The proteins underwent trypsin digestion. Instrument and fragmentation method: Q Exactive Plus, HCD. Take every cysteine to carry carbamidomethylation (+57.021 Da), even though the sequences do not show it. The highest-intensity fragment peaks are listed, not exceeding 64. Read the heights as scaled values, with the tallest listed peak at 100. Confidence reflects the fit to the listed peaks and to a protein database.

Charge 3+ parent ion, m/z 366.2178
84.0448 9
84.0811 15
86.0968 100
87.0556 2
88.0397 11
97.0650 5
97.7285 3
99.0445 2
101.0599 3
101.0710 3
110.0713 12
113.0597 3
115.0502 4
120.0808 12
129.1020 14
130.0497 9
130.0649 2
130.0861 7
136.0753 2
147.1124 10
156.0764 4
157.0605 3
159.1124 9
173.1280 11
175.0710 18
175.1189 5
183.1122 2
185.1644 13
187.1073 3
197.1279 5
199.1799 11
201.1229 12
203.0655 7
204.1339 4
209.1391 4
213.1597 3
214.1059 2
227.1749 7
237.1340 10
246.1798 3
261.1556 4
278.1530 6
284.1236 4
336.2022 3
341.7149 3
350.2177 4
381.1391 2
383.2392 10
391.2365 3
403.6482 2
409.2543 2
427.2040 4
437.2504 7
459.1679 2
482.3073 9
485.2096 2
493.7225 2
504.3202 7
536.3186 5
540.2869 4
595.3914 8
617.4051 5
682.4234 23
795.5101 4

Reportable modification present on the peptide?
No, there is none to report.

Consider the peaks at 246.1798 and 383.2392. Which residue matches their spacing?
For a gap of 137.0594, the match is histidine (H), with residue mass 137.0589.

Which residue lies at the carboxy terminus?
The residue is lysine (K).

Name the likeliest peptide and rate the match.
DSVLSLVHVK
Assignment confidence: 99%

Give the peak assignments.
84.0811 (imm K-NH3); 86.0968 (imm L/I); 88.0397 (a1); 110.0713 (imm H); 129.1020 (y1-H2O); 130.0861 (y1-NH3); 147.1124 (y1); 159.1124 (SV-CO internal); 173.1280 (LS-CO internal); 175.0710 (a2); 183.1122 (LS-H2O internal); 185.1644 (VL-CO internal); 187.1073 (SV internal); 201.1229 (LS internal); 203.0655 (b2); 209.1391 (VH-CO internal); 213.1597 (VL internal); 237.1340 (VH internal); 246.1798 (y2); 284.1236 (b3-H2O); 336.2022 (VHV internal); 341.7149 (y6++); 350.2177 (LVH internal); 383.2392 (y3); 437.2504 (SLVH internal); 482.3073 (y4); 595.3914 (y5); 682.4234 (y6); 795.5101 (y7)

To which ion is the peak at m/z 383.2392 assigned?
m/z 383.2392 is labelled y3, which refers to the last 3 residues (HVK), charge 1+.

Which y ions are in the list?
y1, y2, y3, y4, y5, y6 and y7.

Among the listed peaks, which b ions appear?
b2.

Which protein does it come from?
C-Jun-amino-terminal kinase-interacting protein 3 (Mapk8ip3, Q9ESN9), residues 1001 to 1010 (shared; other genes: 1).